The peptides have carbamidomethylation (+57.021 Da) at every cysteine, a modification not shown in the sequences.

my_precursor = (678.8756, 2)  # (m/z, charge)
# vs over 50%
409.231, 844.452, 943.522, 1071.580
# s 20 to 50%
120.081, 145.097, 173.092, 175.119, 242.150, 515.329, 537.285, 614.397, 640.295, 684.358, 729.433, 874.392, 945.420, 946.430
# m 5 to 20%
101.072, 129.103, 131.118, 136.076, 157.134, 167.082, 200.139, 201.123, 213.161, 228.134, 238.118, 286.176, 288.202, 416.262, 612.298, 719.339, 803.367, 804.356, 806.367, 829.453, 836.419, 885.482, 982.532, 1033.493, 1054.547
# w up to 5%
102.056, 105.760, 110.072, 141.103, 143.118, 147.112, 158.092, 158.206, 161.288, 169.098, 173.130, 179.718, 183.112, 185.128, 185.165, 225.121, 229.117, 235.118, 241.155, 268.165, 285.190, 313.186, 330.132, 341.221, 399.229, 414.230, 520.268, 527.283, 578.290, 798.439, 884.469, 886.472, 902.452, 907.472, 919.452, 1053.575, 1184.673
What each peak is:
175.119	y1 +R
288.202	y2 +I
416.262	y3 +Q
515.329	y4 +V
614.397	y5 +V
729.433	y6 +D
844.452	y7 +D
943.522	y8 +V
1071.580	y9 +Q
1184.673	y10 +I
173.092	b2 +TA
286.176	b3 +I
414.230	b4 +Q
158.092	y1-NH3
1053.575	y9-H2O
1054.547	y9-NH3
527.283	y9-H2O(2+)
268.165	b3-H2O
145.097	a2
157.134	int(AI-CO)
185.128	int(AI)
200.139	int(QV-CO)
228.134	int(QV)
242.150	int(IQ)
313.186	int(AIQ)
330.132	int(VDD)
341.221	int(IQV)
101.072	imm(Q)
First choice: TAIQVDDVVQIR, near certain, 99%
Elemental formula: C58H101N17O20
Calculated mass: 1355.7409 Da
Cleavages seen: 10 of 11

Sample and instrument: Sample origin: Verticillium dahliae JR2. Digest: trypsin. Instrument: Q Exactive HF. Fragment peaks have been charge-reduced to 1+ wherever their charge could be determined.